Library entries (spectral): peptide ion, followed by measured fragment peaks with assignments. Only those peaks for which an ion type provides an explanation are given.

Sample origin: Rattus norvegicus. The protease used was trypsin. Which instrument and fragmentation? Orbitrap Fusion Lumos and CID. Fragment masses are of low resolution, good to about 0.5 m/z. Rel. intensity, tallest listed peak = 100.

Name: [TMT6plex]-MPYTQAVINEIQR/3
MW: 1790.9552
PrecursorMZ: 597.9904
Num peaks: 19
303.19 9 y2
386.77 12 y6++
436.25 8 y7++
461.35 86 b6++
510.91 100 b7++
545.42 18 y4
567.40 71 b8++
621.23 15 b3
659.33 50 y5
660.32 10 y5 M+1
689.31 31 b10++
745.59 45 b11++
772.49 48 y6
773.49 16 y6 M+1
809.73 9 b12++
850.45 8 b5
871.46 16 y7
921.48 18 b6
1020.66 9 b7
Confidence: 99%

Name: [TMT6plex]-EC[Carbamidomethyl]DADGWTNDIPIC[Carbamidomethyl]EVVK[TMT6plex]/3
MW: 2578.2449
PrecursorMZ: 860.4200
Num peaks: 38
331.12 9 a1
376.38 25 y1
377.35 4 y1 M+1
432.41 2 y5++
475.39 32 y2
476.33 6 y2 M+1
537.51 68 y7++
574.42 8 y3
575.40 2 y3 M+1
593.87 10 y8++
688.59 12 b10-H2O++
697.43 45 b10++
703.45 6 y4
704.34 3 y4 M+1
708.66 3 y10++
744.98 7 b11-H2O++
753.80 36 b11++
802.58 4 b12++
820.28 4 b5
877.39 2 b6
1052.89 16 b16++
1055.57 5 y7-H2O
1056.54 4 y7-H2O M+1
1063.48 31 b7
1064.43 13 b7 M+1
1073.67 100 y7
1074.69 46 y7 M+1
1102.85 36 b17++
1164.46 4 b8
1165.55 2 b8 M+1
1186.77 2 y8
1278.58 2 b9
1393.62 16 b10
1394.57 7 b10 M+1
1506.68 55 b11
1507.69 38 b11 M+1
1716.86 3 b13
1717.90 3 b13 M+1
Confidence: 99%

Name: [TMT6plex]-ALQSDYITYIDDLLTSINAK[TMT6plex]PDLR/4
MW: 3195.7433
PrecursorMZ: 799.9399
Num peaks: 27
288.21 13 y2
500.26 46 y4
501.28 6 y4 M+1
522.01 17 y7++
561.46 10 b8++
578.44 20 y8++
621.80 21 y9++
672.56 25 y10++
699.45 10 b10++
729.07 15 y11++
744.36 5 b5
785.64 5 y12++
843.17 5 y13++
871.28 18 b13++
900.15 100 y14++ or b20+++
907.48 8 b6
908.49 3 b6 M+1
927.40 18 b14++
957.02 15 y15++
978.30 21 b15++
1012.48 11 b16-H2O++
1020.60 11 b7
1038.84 12 y16++
1069.31 31 b17-H2O++
1089.43 21 y17++
1121.64 4 b8
1170.81 29 b19++
Confidence: 99%

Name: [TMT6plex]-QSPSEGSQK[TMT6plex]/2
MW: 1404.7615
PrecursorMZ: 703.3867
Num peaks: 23
330.28 8 a1
358.28 59 b1 or y1-H2O
376.25 26 y1
417.40 15 a2
445.20 39 b2
446.03 12 b2 M+1
487.35 6 y2-NH3
591.45 11 y3
629.28 7 b4
648.36 61 y4
649.53 13 y4 M+1
694.52 96 prec-H2O++
730.34 5 a5
758.36 48 b5
777.38 4 y5
864.50 9 y6
902.45 9 b7
944.43 7 y7-NH3
961.51 100 y7
962.41 7 y7 M+1
1012.54 7 b8-H2O
1030.55 25 b8 or y8-H2O
1048.54 75 y8
Confidence: 99%

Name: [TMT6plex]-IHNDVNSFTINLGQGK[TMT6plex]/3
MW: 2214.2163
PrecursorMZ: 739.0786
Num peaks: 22
359.18 6 y1-NH3
376.26 22 y1
433.26 42 y2
479.95 6 y7++
505.44 11 b7++
561.36 24 y3
569.95 11 b8-H2O++
618.39 100 y4
619.38 21 y4 M+1
620.56 60 b9-H2O++
629.46 24 b9++
677.01 62 b10-H2O++
686.12 15 b10++
733.29 14 prec-H2O+++
799.41 94 b12++
808.36 9 b5
827.80 33 b13++
845.53 37 y6
846.53 14 y6 M+1
892.23 82 b14++
920.72 34 b15++
1059.70 7 y8
Confidence: 99%